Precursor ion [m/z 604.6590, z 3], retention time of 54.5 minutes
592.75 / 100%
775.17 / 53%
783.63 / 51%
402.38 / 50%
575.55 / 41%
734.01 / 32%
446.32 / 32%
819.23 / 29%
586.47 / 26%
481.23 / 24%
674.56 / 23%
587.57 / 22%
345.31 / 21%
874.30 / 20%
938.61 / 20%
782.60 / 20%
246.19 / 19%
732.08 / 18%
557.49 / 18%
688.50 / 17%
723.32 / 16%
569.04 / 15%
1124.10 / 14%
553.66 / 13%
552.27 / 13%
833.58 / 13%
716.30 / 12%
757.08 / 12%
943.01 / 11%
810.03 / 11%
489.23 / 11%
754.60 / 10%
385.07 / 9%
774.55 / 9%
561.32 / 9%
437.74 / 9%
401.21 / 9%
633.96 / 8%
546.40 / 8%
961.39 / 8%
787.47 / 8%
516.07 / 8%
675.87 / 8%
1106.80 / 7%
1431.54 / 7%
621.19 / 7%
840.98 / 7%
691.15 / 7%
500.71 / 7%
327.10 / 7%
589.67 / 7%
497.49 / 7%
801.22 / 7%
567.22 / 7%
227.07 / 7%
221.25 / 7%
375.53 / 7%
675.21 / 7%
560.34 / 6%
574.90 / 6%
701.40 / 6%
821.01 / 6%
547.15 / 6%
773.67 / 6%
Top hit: TFTPTQVVSYLETVAR
Confidence: 99%
Formula: C82H130N20O26
Calculated mass: 1810.9465 Da
Bonds covered: 10 of 15
Peak identities: 246.19 y2, 345.31 y3, 446.32 y4, 575.55 y5, 688.50 y6, 938.61 y8, 569.04 y10^2, 732.08 y13^2, 782.60 y14^2, 437.74 b8^2, 961.39 b9, 481.23 b9^2, 734.01 b13^2, 783.63 b14^2, 557.49 y5-18, 833.58 y7-18, 773.67 y14-18^2, 221.25 a2, 775.17 b14-18^2 or b7

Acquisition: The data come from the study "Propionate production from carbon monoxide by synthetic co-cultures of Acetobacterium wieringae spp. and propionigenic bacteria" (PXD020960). The study's record names Acetobacterium wieringae and Anaerotignum neopropionicum DSM 3847. Experimental condition: strain: Acetobacterium wieringae strain JM + Anaerotignum neopropionicum DSM 3847; material: cell pellet; treatment: carbon monoxide with 20 mM acetate; medium: basal medium with 1 mM formate, 0.1 g/L yeast extract, 20 mM acetate, CO/N2/CO2 (50:30:20) headspace; time: day 15; extract: SDS lysate, in-gel trypsin digest; fraction: gel slice 2. Protease for the digest: trypsin. The mass spectrometer used was LTQ Orbitrap, with CID as the fragmentation method. The fragment scans are low resolution (about ±0.5 m/z).